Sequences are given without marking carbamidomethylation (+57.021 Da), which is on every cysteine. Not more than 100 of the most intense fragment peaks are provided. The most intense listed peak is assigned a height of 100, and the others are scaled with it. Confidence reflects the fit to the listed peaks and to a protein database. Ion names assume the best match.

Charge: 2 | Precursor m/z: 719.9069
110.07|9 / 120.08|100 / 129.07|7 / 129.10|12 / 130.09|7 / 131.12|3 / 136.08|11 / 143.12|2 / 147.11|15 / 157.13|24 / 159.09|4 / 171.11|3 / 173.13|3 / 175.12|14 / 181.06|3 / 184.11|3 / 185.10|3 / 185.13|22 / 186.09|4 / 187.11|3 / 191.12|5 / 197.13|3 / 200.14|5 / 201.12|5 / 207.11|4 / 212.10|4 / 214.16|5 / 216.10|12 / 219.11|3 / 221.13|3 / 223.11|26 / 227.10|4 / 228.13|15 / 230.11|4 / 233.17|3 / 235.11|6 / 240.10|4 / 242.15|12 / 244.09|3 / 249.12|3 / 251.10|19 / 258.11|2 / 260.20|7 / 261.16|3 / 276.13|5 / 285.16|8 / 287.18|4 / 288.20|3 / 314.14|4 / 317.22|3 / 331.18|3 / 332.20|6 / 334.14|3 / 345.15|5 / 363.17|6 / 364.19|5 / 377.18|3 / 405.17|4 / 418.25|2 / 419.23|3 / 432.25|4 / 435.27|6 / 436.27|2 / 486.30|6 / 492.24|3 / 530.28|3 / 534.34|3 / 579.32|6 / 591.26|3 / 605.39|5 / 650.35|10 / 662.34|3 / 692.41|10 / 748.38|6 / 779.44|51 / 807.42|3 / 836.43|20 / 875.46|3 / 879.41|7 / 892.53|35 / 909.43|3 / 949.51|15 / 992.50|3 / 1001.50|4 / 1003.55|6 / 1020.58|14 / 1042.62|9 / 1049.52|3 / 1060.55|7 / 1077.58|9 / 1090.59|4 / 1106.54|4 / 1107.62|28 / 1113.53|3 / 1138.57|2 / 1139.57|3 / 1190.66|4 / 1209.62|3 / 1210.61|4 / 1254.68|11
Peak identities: y1 +R 175.12, y2 +L 288.20, y3 +F 435.27, y4 +V 534.34, y6 +SA 692.41, y7 +S 779.44, y8 +I 892.53, y9 +Q 1020.58, y10 +S 1107.62, y11 +F 1254.68, b2 +AL 185.13, b3 +F 332.20, b4 +S 419.23, y3-17 418.25, y10-17 1090.59, a2 157.13, int(AV-28) 143.12, int(AV) 171.11, int(IS-28) 173.13, int(IS) 201.12, int(FS-28) 207.11, int(QI-28) 214.16, int(SQ) 216.10, int(LF-28) 233.17, int(FS) 235.11, int(QI) 242.15, int(LF) 261.16, int(FSQ-18) 345.15, int(FSQ) 363.17, immonium F 120.08
Best candidate: ALFSQISSAVFLR (prob. 99%)
Mods: none | Chemical formula: C67H107N17O18 | Precursor error: +0.9 ppm | Share of listed intensity explained: 50% | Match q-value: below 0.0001 | Protein match: Laminin subunit alpha-5 (LAMA5, O15230) | Position in protein: 1797-1809 | Stretches of unproven order: A1-L2, S8-A9

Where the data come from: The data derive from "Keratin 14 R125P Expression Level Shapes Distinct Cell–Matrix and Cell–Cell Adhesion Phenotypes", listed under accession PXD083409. Sample source (organism): Homo sapiens. Sample conditions: material: integrin adhesion complexes from keratinocytes; time: 72 h culture; extract: DTBP-crosslinked integrin adhesion complex isolation, in-gel trypsin digestion. Digested with trypsin. These spectra were measured on Q Exactive HF.